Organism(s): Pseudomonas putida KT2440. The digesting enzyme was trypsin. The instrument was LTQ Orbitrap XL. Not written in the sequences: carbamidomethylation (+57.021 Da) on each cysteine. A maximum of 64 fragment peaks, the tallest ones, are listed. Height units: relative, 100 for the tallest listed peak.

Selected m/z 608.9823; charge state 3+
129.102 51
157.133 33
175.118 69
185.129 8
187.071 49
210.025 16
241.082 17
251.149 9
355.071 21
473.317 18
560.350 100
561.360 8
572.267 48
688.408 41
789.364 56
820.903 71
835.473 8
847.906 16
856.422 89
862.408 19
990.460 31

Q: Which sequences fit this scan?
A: LANDRYEQFQSGIKR (confidence 99%)

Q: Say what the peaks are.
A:
| m/z | ion |
|---|---|
| 175.118 | y1 |
| 473.317 | y4 |
| 560.350 | y5 |
| 688.408 | y6 |
| 835.473 | y7 |
| 820.903 | y13++ |
| 856.422 | y14++ |
| 185.129 | b2 |
| 862.408 | b7 |
| 990.460 | b8 |
| 847.906 | y14-NH3++ |
| 157.133 | a2 |

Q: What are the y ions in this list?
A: y1, y4, y5, y6, y7, y13 and y14.

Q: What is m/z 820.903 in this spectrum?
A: m/z 820.903 corresponds to y13++, i.e. the last 13 residues (NDRYEQFQSGIKR), charge 2+.

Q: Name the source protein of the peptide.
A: Aldehyde oxidase and xanthine dehydrogenase (PP_4234, A0A140FWL5), residues 362 to 376.

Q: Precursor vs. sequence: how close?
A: Theoretical m/z = 608.9832, thus error = -1.5 ppm.